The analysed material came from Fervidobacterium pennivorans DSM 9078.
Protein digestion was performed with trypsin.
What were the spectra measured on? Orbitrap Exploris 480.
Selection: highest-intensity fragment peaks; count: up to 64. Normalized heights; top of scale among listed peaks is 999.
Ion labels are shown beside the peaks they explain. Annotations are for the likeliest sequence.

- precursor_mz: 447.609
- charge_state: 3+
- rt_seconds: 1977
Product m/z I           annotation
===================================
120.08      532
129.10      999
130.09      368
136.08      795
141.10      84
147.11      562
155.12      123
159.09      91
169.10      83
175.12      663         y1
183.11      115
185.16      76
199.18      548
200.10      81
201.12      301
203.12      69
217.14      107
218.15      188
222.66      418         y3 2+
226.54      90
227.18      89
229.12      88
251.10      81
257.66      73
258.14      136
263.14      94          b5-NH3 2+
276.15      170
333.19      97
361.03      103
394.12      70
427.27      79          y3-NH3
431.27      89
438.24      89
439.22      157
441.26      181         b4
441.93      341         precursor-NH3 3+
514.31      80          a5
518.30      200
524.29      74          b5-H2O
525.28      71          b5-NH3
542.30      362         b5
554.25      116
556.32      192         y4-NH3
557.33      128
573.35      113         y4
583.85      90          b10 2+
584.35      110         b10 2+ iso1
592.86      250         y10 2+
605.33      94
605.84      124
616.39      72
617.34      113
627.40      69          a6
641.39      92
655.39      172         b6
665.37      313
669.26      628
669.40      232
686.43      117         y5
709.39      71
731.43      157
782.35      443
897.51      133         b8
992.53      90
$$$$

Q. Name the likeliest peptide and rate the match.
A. RAVNTLLEIRR, 99%

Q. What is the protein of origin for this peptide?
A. Uncharacterized protein, gamma-carboxymuconolactone decarboxylase subunit like protein (Ferpe_0427, H9UAM4), residues 107 to 117.

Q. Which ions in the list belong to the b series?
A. b4, b5, b6, b8 and b10.